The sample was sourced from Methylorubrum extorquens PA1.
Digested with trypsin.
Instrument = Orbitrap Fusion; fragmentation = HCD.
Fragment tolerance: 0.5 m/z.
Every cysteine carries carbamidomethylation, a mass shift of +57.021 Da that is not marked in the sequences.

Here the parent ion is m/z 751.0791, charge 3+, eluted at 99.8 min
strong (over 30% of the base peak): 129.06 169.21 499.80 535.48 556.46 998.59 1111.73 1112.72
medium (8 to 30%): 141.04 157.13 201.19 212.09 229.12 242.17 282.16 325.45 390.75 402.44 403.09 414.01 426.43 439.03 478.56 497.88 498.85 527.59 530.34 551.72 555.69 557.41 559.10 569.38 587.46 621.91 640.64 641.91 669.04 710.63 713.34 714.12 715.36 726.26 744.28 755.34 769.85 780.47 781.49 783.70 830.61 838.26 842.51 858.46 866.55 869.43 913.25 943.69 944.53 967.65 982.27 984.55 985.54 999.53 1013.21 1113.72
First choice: (+43.01)-LKPEGETAEAAPALDTLVAALK
Reliability: 40%
Neutral mass: 2250.215 Da
Ion assignments:
  402.44 y_4
  715.36 y_7
  830.61 y_8
  943.69 y_9
  1111.73 y_11
  556.46 y_11^2
  842.51 y_17^2
  157.13 b_1
  869.43 b_8
  998.59 b_9
  499.80 b_9^2
  535.48 b_10^2
  780.47 b_7-18
  781.49 b_7-17
  129.06 a_1 or y_1-18
  999.53 b_9 M+1
  1112.72 y_11 M+1